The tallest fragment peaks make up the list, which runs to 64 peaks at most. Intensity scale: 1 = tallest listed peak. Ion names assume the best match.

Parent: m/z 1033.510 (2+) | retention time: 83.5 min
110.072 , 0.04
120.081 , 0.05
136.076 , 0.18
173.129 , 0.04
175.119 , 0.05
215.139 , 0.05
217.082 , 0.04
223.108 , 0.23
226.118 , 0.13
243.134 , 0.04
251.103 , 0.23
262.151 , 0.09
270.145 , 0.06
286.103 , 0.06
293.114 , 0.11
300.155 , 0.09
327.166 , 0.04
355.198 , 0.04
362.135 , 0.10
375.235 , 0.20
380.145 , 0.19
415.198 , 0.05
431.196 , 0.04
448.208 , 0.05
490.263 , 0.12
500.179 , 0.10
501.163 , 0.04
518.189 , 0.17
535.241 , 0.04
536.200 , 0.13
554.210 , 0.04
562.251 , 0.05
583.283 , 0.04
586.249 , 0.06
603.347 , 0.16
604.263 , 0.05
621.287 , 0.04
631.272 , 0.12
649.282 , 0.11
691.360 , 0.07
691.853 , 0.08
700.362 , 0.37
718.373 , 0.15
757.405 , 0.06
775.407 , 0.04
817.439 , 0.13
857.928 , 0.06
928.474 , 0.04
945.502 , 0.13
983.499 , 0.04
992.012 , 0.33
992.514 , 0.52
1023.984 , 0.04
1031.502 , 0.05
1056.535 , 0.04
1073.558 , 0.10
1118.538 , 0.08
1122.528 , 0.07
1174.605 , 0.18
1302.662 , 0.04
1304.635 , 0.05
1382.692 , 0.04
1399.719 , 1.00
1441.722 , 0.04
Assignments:
  175.119 y1+
  262.151 y2+
  375.235 y3+
  490.263 y4+
  603.347 y5+
  718.373 y6+
  817.439 y7+
  945.502 y8+
  1073.558 y9+
  1174.605 y10+
  1302.662 y11+
  1399.719 y12+
  700.362 y12++
  251.103 b2+
  380.145 b3+
  554.210 b5+
  928.474 y8-NH3+
  1056.535 y9-NH3+
  1382.692 y12-NH3+
  691.360 y12-H2O++
  691.853 y12-NH3++
  362.135 b3-H2O+
  536.200 b5-H2O+
  649.282 b6-H2O+
  223.108 a2+
  217.082 internal ES
  226.118 internal PQ
  293.114 internal YE
  327.166 internal PQT
  583.283 internal PQTQQ
  136.076 immonium Y
Putative peptide: SYESSLPQTQQVDLDLSR
Certainty: 0.99
Modified residues: none | Calculated mass: 2064.9964 Da | Cleavages seen: 15 of 17 | Protein: Origin recognition complex subunit 6 (ORC6, Q9Y5N6) | Protein positions: 120-137 | Organism: Homo sapiens | Precursor neutral mass: 2065.005 Da

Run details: In terms of species, the sample is from Homo sapiens. Triple SILAC (Lys0/Arg0, Lys4/Arg6, Lys8/Arg10) labelling; phosphopeptides enriched by SCX fractionation with TiO2 or by phosphotyrosine immunoprecipitation; proteome fractionated into 10 fractions; TrkA interactome pull-down; LC-MS/MS on Q Exactive. Sample details: strain: SH-SY5Y; material: cells; genotype: tetracycline-inducible TrkA expression, induced; treatment: NGF, unstimulated control (SILAC mix); method: Q Exactive, triple SILAC labelling; extract: whole proteome, fractionated; silac time points: 0, 24, 48 h; fraction: F9. Digestion was done with trypsin. The peptide ions were fragmented by HCD.